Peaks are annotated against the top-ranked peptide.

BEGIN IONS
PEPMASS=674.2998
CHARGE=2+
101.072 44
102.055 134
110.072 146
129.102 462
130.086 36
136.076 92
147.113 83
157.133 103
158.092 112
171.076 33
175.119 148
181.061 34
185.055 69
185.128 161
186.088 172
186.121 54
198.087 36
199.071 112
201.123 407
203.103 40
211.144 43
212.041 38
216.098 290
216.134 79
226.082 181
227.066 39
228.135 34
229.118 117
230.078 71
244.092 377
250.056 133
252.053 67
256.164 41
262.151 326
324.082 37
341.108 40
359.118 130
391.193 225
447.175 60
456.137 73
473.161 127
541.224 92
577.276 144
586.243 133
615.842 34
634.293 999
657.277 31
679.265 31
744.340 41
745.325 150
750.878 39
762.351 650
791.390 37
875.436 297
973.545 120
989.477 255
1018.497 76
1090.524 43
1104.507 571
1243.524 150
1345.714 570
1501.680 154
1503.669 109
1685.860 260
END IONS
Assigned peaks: 175.119 (y1) | 262.151 (y2) | 391.193 (y3) | 577.276 (y4) | 634.293 (y5) | 762.351 (y6) | 875.436 (y7) | 989.477 (y8) | 1104.507 (y9) | 244.092 (b2) | 359.118 (b3) | 473.161 (b4) | 586.243 (b5) | 158.092 (y1-NH3) | 744.340 (y6-H2O) | 745.325 (y6-NH3) | 226.082 (b2-H2O) | 227.066 (b2-NH3) | 341.108 (b3-H2O) | 456.137 (b4-NH3) | 216.098 (a2) | 186.088 (internal QG) | 228.135 (internal NL) | 230.078 (internal DN) | 101.072 (imm Q) | 102.055 (imm E)
Top candidate: NEDNLQGWESR (secure, 99%)
Calculated mass: 1346.5851 Da
Precursor mass error: -0.0 ppm
Explained intensity: 58%
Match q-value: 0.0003
Organism: Nematostella vectensis

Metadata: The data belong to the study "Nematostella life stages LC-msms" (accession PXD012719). Sample organism: Nematostella vectensis. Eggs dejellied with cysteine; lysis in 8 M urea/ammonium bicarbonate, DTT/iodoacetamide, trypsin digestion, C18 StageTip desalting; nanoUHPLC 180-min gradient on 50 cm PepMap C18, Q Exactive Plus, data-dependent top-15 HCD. Digestion protease: trypsin. These are deconvoluted peaks, so an ion of higher charge, the precursor included, can appear at its 1+ m/z.